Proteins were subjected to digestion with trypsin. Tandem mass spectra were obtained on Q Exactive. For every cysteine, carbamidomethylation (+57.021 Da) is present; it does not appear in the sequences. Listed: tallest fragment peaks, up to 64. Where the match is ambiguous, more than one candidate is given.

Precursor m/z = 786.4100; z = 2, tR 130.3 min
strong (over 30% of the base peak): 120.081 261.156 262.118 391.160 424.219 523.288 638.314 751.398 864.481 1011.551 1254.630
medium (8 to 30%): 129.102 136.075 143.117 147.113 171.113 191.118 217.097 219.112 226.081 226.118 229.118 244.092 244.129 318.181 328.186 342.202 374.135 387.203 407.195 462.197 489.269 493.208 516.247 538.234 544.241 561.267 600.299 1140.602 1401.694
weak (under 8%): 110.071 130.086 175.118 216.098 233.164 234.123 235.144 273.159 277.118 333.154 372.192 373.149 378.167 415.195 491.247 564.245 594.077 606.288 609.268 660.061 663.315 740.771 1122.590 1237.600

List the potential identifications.
1. VAFNEFILDVYNK (prob. 99%)

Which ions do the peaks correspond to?
147.113: y_1 | 261.156: y_2 | 424.219: y_3 | 523.288: y_4 | 638.314: y_5 | 751.398: y_6 | 864.481: y_7 | 1011.551: y_8 | 1140.602: y_9 | 1254.630: y_10 | 1401.694: y_11 | 171.113: b_2 | 318.181: b_3 | 561.267: b_5 | 129.102: y_1-H2O | 130.086: y_1-NH3 | 244.129: y_2-NH3 | 407.195: y_3-NH3 | 1122.590: y_9-H2O | 1237.600: y_10-NH3 | 415.195: b_4-NH3 | 544.241: b_5-NH3 | 143.117: a_2 | 191.118: int(AF-CO) | 216.098: int(NE-CO) | 219.112: int(AF) | 226.081: int(NE-H2O) | 229.118: int(LD) | 234.123: int(FN-CO) | 244.092: int(NE) | 262.118: int(FN) | 277.118: int(EF) | 328.186: int(LDV) | 333.154: int(AFN) | 342.202: int(ILD) | 373.149: int(FNE-H2O) | 378.167: int(DVY) | 391.160: int(FNE) | 462.197: int(AFNE) | 489.269: int(FILD) | 491.247: int(LDVY) | 120.081: F immonium | 136.075: Y immonium

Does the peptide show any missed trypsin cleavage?
It has none.